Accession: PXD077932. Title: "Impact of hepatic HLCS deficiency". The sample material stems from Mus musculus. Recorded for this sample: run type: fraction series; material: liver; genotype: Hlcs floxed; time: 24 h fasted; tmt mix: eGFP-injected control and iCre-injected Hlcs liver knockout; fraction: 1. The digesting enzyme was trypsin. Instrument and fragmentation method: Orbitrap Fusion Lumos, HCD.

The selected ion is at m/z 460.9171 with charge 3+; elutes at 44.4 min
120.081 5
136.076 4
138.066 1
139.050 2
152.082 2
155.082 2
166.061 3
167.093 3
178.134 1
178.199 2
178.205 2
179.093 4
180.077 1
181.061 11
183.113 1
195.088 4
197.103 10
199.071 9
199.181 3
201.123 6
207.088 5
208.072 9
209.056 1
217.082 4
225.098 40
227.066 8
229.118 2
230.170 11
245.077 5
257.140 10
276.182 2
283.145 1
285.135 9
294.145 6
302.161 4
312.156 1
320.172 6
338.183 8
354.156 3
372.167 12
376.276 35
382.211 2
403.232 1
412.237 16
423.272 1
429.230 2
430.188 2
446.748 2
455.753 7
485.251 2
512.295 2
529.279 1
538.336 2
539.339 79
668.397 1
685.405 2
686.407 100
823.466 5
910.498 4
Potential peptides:
1) EDLLSHFYK(tmt) (very strong)
PTMs: a TMT 6/10/11-plex tag on K9
Formula: C62[13C]4H98N13[15N]O18
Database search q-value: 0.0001
Protein match: Acyl-CoA:lysophosphatidylglycerol acyltransferase 1 (Lpgat1, Q91YX5)
Position in protein: 311-319
Taxon: Mus musculus
Fragment ions: 120.081 is immonium F | 136.076 is immonium Y | 183.113 is internal LS-H2O | 197.103 is internal SH-CO | 201.123 is internal LS | 207.088 is internal SH-H2O | 217.082 is a2 | 225.098 is internal SH | 227.066 is b2-H2O | 229.118 is internal DL | 230.170 is intact tag | 245.077 is b2 | 257.140 is internal HF-CO | 285.135 is internal HF | 320.172 is internal LSH-H2O | 338.183 is internal LSH | 354.156 is internal SHF-H2O | 372.167 is internal SHF | 376.276 is y1 | 412.237 is y4²⁺ | 446.748 is y5-H2O²⁺ | 455.753 is y5²⁺ | 485.251 is internal LSHF | 512.295 is y6²⁺ | 539.339 is y2 | 668.397 is y3-H2O | 686.407 is y3 | 823.466 is y4 | 910.498 is y5